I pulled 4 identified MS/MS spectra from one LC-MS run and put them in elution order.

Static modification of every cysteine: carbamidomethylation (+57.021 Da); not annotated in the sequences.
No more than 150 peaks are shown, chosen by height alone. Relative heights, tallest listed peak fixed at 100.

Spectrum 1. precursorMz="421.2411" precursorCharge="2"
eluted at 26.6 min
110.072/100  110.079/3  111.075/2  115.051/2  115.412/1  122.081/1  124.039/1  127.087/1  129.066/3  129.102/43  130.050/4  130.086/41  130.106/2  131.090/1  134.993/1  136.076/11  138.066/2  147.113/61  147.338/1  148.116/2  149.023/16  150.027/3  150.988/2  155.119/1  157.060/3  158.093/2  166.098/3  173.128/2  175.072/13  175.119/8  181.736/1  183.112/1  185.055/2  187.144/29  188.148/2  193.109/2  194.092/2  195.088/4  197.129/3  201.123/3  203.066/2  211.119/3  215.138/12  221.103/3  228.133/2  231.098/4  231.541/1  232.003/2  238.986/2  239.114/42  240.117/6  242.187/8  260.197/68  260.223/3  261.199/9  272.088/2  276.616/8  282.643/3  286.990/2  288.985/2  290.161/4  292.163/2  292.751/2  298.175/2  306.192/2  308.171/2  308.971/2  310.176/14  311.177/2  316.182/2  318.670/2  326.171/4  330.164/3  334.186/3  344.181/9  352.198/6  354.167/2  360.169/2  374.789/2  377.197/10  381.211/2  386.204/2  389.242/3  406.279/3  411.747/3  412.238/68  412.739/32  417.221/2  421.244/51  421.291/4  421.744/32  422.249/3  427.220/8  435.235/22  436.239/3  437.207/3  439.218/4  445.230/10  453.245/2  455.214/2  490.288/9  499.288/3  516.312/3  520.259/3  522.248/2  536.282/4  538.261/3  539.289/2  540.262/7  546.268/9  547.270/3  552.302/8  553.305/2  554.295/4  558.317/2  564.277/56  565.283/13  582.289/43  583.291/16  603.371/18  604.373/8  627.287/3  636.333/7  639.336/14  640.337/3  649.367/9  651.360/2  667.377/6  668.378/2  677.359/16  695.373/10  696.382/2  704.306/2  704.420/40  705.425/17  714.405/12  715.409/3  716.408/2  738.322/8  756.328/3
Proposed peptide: HTLTQ[Deamidated]IK
Match confidence: 0.99
Other possibilities: none
Modifications: deamidation on Q5; Taxon: Homo sapiens; Residues the ladder does not order: none
Assigned peaks: immonium H = 110.072, immonium H iso1 = 111.075, y1-H2O = 129.102, y1-NH3 = 130.086, y1-H2O iso1 = 130.106, y1-NH3 iso1 = 131.090, y1 = 147.113, y1 iso1 = 148.116, int TL-CO = 187.144, int TL-CO iso1 = 188.148, int TL-H2O = 197.129, a2 = 211.119, int TL = 215.138, b2-H2O = 221.103, int TQ[Deamidated] = 231.098, b2 = 239.114, b2 iso1 = 240.117, y2-H2O = 242.187, y2 = 260.197, y2 iso1 = 261.199, b5-H2O^2 = 282.643, int LTQ[Deamidated]-H2O = 326.171, b3-H2O = 334.186, int LTQ[Deamidated] = 344.181, b3 = 352.198, y3 = 389.242, precursor-H2O^2 = 412.238, precursor-H2O^2 iso1 = 412.739, precursor^2 = 421.244, precursor^2 iso1 = 421.744, precursor^2 iso2 = 422.249, b4-H2O = 435.235, b4-H2O iso1 = 436.239, int TLTQ[Deamidated] = 445.230, b4 = 453.245, y4 = 490.288, a5 = 554.295, b5-H2O = 564.277, b5-H2O iso1 = 565.283, b5 = 582.289, b5 iso1 = 583.291, y5 = 603.371, y5 iso1 = 604.373, a6 = 667.377, a6 iso1 = 668.378, b6-H2O = 677.359, b6 = 695.373, b6 iso1 = 696.382, y6 = 704.420, y6 iso1 = 705.425

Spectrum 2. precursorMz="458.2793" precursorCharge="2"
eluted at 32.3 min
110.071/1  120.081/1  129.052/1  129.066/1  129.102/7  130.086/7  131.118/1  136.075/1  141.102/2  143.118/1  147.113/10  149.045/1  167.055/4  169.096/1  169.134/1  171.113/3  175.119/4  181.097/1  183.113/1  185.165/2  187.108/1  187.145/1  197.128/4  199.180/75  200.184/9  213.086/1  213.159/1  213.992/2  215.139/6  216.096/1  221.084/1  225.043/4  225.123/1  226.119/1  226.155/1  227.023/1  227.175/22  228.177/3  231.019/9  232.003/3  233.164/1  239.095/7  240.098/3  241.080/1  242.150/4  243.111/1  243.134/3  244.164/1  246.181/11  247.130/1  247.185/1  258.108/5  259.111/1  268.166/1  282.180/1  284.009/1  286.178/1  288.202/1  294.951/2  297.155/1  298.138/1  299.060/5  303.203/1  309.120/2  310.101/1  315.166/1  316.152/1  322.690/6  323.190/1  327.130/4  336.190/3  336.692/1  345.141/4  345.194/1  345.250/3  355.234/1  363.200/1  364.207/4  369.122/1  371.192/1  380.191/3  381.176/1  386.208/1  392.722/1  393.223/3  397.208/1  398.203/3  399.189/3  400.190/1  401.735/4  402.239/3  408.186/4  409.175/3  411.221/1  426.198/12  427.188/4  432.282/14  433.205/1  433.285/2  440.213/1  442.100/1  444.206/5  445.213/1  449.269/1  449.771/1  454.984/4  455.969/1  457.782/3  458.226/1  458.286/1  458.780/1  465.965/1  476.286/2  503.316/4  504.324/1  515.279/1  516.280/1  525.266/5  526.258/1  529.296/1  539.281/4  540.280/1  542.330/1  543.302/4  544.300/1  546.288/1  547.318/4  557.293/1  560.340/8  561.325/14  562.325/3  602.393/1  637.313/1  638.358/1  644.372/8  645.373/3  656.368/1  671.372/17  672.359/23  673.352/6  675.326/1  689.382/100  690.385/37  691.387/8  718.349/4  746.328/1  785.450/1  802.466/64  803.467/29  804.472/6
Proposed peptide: ILQQ[Deamidated]SVVK
Match confidence: 0.90
Other possibilities: ILQ[Deamidated]QSVVK (0.10)
Modifications: deamidation on Q4; Taxon: Homo sapiens; Residues the ladder does not order: none
Assigned peaks, taking the likeliest candidate: y1-H2O = 129.102, y1-NH3 = 130.086, y1 = 147.113, int SV-H2O = 169.096, int SV = 187.108, a2 = 199.180, a2 iso1 = 200.184, b2 = 227.175, b2 iso1 = 228.177, int LQ = 242.150, y2 = 246.181, y2 iso1 = 247.185, int QQ[Deamidated] = 258.108, int QQ[Deamidated] iso1 = 259.111, int SVV-H2O = 268.166, int SVV = 286.178, int Q[Deamidated]SV-H2O = 298.138, int Q[Deamidated]SV = 316.152, int QQ[Deamidated]S-H2O = 327.130, y6-H2O^2 = 336.190, y6-H2O^2 iso1 = 336.692, int QQ[Deamidated]S = 345.141, y6^2 = 345.194, y3 = 345.250, b3 = 355.234, int LQQ[Deamidated] = 371.192, y7-NH3^2 = 393.223, y7^2 = 401.735, y7^2 iso1 = 402.239, y4 = 432.282, y4 iso1 = 433.285, int QQ[Deamidated]SV = 444.206, int QQ[Deamidated]SV iso1 = 445.213, precursor-H2O^2 = 449.269, precursor-H2O^2 iso1 = 449.771, int LQQ[Deamidated]S = 458.226, y5 = 561.325, y5 iso1 = 562.325, y6-H2O = 671.372, y6-NH3 = 672.359, y6 = 689.382, y6 iso1 = 690.385, y6 iso2 = 691.387, y7 = 802.466, y7 iso1 = 803.467, y7 iso2 = 804.472

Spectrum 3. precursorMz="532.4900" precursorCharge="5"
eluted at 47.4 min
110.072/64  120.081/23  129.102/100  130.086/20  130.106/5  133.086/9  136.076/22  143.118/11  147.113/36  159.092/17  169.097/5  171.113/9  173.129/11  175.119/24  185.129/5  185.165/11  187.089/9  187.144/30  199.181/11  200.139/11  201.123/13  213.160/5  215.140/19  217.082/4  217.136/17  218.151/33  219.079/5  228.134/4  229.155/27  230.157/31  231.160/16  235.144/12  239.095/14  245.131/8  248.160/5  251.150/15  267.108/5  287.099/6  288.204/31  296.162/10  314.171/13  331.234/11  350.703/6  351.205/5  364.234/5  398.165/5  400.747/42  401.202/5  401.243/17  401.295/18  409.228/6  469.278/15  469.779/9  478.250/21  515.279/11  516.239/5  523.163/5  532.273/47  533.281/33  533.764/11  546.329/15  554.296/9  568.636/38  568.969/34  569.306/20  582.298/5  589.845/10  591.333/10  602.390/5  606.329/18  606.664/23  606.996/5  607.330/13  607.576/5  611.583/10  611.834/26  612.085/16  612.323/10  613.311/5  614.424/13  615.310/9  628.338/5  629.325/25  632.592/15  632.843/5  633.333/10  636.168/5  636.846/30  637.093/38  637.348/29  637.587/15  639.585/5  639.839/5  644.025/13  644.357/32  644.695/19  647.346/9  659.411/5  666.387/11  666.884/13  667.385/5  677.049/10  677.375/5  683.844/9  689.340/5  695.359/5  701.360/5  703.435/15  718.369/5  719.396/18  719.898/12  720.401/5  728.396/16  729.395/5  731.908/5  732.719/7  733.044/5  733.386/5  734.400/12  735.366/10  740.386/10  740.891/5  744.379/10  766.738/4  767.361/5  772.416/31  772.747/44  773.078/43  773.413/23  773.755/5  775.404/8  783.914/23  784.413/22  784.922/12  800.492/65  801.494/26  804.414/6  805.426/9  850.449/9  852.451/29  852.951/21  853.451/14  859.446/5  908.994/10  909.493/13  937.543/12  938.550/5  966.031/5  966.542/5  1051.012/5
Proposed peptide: LTKDGNVLLHEMQIQHPTASLIAK with an M+1 precursor
Match confidence: 0.85
Other possibilities: other (0.15)
Modifications: none; Taxon: Homo sapiens; Residues the ladder does not order: L1-T2, D4-G5, M12-Q13, I14-Q15, A19-L21
Assigned peaks: immonium H = 110.072, y1-H2O = 129.102, y1-NH3 = 130.086, y1-H2O iso1 = 130.106, y1 = 147.113, a2 = 187.144, y2-H2O = 200.139, y2-NH3 = 201.123, b2 = 215.140, y2 = 218.151, int DGN = 287.099, y3 = 331.234, int LLH = 364.234, y8^2 = 400.747, y9^2 = 469.278, y9^2 iso1 = 469.779, b5 = 515.279, y15^3 = 568.636, y15^3 iso1 = 568.969, y15^3 iso2 = 569.306, y11^2 = 589.845, y6 = 602.390, y16^3 = 606.329, y16^3 iso1 = 606.664, y16^3 iso2 = 606.996, b6 = 629.325, y17^3 = 644.025, y17^3 iso1 = 644.357, y17^3 iso2 = 644.695, y18^3 = 677.049, y7 = 703.435, y13^2 = 719.396, y13^2 iso1 = 719.898, y13^2 iso2 = 720.401, b7 = 728.396, b7 iso1 = 729.395, b13^2 = 740.386, b13^2 iso1 = 740.891, y21^3 = 772.416, y21^3 iso1 = 772.747, y21^3 iso2 = 773.078, y21^3 iso3 = 773.413, y14-NH3^2 = 775.404, y14^2 = 783.914, y14^2 iso1 = 784.413, y14^2 iso2 = 784.922, y8 = 800.492, y8 iso1 = 801.494, y15^2 = 852.451, y15^2 iso1 = 852.951, y15^2 iso2 = 853.451, y16^2 = 908.994, y16^2 iso1 = 909.493, y9 = 937.543, y9 iso1 = 938.550

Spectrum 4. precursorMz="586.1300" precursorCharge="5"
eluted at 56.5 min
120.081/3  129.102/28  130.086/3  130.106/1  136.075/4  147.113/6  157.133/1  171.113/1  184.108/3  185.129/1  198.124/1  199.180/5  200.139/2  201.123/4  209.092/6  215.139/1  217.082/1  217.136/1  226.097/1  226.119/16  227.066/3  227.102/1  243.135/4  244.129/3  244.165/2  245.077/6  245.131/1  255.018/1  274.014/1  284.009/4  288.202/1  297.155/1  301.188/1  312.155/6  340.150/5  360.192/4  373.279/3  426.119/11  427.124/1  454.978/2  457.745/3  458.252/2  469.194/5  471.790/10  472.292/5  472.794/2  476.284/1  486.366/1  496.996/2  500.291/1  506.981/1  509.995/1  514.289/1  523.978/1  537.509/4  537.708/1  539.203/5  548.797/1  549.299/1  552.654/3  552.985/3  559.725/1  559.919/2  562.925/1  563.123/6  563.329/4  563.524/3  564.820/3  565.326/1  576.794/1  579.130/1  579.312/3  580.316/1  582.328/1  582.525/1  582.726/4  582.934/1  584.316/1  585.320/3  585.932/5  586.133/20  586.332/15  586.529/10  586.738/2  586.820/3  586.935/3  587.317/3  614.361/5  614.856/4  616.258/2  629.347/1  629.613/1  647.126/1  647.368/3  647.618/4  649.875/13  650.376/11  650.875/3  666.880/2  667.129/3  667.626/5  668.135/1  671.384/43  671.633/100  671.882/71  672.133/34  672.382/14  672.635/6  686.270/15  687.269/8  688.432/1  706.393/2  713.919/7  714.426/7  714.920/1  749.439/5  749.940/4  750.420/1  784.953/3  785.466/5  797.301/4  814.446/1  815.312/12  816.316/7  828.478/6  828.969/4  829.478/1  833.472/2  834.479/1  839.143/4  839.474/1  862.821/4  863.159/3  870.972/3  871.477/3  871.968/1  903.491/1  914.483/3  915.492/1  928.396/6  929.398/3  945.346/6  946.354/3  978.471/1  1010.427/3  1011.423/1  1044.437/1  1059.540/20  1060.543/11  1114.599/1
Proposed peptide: DKPAQIRFSNISAAKAVADAIRTSLGPK with an M+1 precursor
Match confidence: 0.90
Other possibilities: none
Modifications: none; Taxon: Homo sapiens; Residues the ladder does not order: P3-R7, F8-N10, A18-D19, A20-L25
Assigned peaks: immonium F = 120.081, y1-H2O = 129.102, y1-NH3 = 130.086, y1-H2O iso1 = 130.106, y1 = 147.113, b2-H2O = 226.119, b2-NH3 = 227.102, b2 = 244.129, y2 = 244.165, b2 iso1 = 245.131, y3 = 301.188, y9^2 = 471.790, y9^2 iso1 = 472.292, y9^2 iso2 = 472.794, y14^3 = 476.284, y17^3 = 552.654, y17^3 iso1 = 552.985, y27^5 = 562.925, y27^5 iso1 = 563.123, y27^5 iso2 = 563.329, y11^2 = 564.820, y11^2 iso1 = 565.326, b10^2 = 579.312, precursor-H2O^5 = 582.328, precursor-NH3^5 = 582.525, precursor-NH3^5 iso1 = 582.726, precursor^5 = 585.932, precursor^5 iso1 = 586.133, precursor^5 iso2 = 586.332, precursor^5 iso3 = 586.529, y12^2 = 614.361, y13^2 = 649.875, y13^2 iso1 = 650.376, y13^2 iso2 = 650.875, y21^3 = 706.393, y14^2 = 713.919, y14^2 iso1 = 714.426, y15^2 = 749.439, y15^2 iso1 = 749.940, y16^2 = 784.953, b15^2 = 814.446, y17^2 = 828.478

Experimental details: Source organism: Homo sapiens. The peptides result from digestion with trypsin. Method used for fragmentation: HCD.